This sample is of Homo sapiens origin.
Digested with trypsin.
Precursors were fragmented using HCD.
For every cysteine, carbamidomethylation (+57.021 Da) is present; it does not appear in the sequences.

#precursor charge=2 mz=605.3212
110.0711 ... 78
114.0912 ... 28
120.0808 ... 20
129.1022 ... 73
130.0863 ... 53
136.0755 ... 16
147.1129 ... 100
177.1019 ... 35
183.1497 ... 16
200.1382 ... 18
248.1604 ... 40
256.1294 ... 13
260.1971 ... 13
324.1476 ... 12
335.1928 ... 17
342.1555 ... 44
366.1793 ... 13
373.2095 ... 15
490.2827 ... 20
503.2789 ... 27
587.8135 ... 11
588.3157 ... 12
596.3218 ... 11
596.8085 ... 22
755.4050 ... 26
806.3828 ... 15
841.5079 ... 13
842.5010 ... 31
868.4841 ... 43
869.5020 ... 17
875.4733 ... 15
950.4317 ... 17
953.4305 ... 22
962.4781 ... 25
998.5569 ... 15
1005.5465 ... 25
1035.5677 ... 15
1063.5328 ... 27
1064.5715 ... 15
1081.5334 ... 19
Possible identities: {"GFHLRYTSTK": "high, 99%"}
Formula: C55H84N16O15; Calculated monoisotopic mass: 1208.6302 Da; Matched intensity: 66%; Bond coverage: 6 of 9; From protein: Bone morphogenetic protein 1 (BMP1, P13497); Species: Homo sapiens
Peak annotations: 110.0711 (imm. H), 120.0808 (imm. F), 129.1022 (y(1)-H2O), 130.0863 (y(1)-NH3), 136.0755 (imm. Y), 147.1129 (y(1)), 177.1019 (a(2)), 248.1604 (y(2)), 324.1476 (b(3)-H2O), 335.1928 (y(3)), 342.1555 (b(3)), 503.2789 (y(8)++), 596.3218 (parent-H2O++), 596.8085 (parent-NH3++), 755.4050 (y(6)), 868.4841 (y(7)), 962.4781 (b(8)), 1005.5465 (y(8)), 1063.5328 (b(9))